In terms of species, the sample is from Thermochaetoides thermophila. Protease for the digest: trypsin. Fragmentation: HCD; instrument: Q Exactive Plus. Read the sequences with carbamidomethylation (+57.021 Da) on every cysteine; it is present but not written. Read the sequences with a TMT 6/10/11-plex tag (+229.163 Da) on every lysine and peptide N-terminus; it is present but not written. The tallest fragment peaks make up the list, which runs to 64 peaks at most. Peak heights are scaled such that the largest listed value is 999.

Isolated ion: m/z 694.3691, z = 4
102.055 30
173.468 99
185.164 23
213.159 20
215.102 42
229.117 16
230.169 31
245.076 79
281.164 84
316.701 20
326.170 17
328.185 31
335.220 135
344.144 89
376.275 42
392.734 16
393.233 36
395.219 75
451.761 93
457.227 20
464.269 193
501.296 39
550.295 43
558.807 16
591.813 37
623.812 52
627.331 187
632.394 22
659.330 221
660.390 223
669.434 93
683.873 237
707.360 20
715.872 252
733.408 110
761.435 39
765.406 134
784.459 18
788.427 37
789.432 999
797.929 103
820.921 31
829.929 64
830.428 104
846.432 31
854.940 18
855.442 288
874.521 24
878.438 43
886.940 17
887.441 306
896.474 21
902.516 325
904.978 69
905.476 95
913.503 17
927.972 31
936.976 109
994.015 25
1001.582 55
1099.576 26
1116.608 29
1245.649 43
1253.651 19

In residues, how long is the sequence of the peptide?
It has 19 residues.

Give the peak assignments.
ion	m/z
y1 +K	376.275
y3 +HR	669.434
y3 2+	335.220
y4 +D	784.459
y4 2+	392.734
y5 +E	913.503
y6 +W	1099.576
y6 2+	550.295
y7 2+ +M[+15.9949]	623.812
y8 2+ +A	659.330
y9 2+ +I	715.872
y10 2+ +V	765.406
y11 2+ +E	829.929
y12 2+ +D	887.441
y13 2+ +V	936.976
b1 +Y	393.233
b2 +A	464.269
b4 +PV	660.390
b5 +E	789.432
b6 +I	902.516
b7 +V	1001.582
b8 +D	1116.608
b9 +E	1245.649
y5-NH3	896.474
y7-CH4SO 2+	591.813
y8-CH4SO	1253.651
y8-CH4SO 2+	627.331
y9-CH4SO 2+	683.873
y9-NH3 2+	707.360
y10-CH4SO 2+	733.408
y11-CH4SO 2+	797.929
y11-H2O 2+	820.921
y12-CH4SO 2+	855.442
y12-H2O 2+	878.438
y13-CH4SO 2+	904.978
y13-H2O 2+	927.972
a4	632.394
a5	761.435
a6	874.521
internal IV-CO	185.164
internal IV	213.159
internal VD	215.102
internal VE	229.117
internal DE	245.076
internal PVE	326.170
internal IVD	328.185
internal VDE	344.144
internal EIVD	457.227
immonium E	102.055
whole tag	230.169
y11 2+ M+1	830.428
y13-CH4SO 2+ M+1	905.476

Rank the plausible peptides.
YAPVEIVDEVIAM[+15.9949]WEDHRK (confidence 0.99)

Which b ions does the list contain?
b1, b2, b4, b5, b6, b7, b8 and b9.

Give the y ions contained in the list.
y1, y3, y4, y5, y6, y7, y8, y9, y10, y11, y12 and y13.